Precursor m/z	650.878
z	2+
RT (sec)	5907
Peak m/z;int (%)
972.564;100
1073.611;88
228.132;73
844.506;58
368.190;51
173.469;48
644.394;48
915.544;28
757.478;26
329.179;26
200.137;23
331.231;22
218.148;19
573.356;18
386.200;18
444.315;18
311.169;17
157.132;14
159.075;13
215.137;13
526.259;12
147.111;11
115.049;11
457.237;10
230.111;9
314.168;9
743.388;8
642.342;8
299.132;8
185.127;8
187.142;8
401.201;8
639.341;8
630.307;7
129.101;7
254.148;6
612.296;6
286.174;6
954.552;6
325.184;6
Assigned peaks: 115.05 is b1, 129.10 is y1-H2O, 147.11 is y1, 157.13 is internal-LA-CO, 159.08 is internal-TG, 185.13 is internal-LA, 187.14 is internal-IT-CO, 200.14 is a2, 215.14 is internal-IT, 218.15 is y2, 228.13 is b2, 230.11 is internal-TGA, 311.17 is b3-H2O, 314.17 is internal-LAE, 329.18 is b3, 331.23 is y3, 368.19 is b4-H2O, 386.20 is b4, 401.20 is internal-SLAE, 444.32 is y4, 457.24 is b5, 526.26 is b6-H2O, 573.36 is y5, 639.34 is b7-H2O, 644.39 is y6, 757.48 is y7, 844.51 is y8, 915.54 is y9, 954.55 is y10-H2O, 972.56 is y10, 1073.61 is y11
Peptide matches:
- (+43.01)-AITGASLAEILAK (90%)
PTMs: carbamylation on the N-terminus; Elemental formula: C57H101N15O19; Monoisotopic mass: 1299.7398 Da; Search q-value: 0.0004; Species: Labeo rohita; Measured neutral mass: 1299.741 Da; Order taken from the database: none

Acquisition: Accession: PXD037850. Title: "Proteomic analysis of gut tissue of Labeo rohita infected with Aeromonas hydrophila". The sample under study is from Labeo rohita. Sample details: material: intestine tissue; treatment: vehicle (PBS injection); time: 48 hours post infection. Proteolysis was carried out with trypsin. Instrument: Orbitrap Fusion; fragmentation: HCD.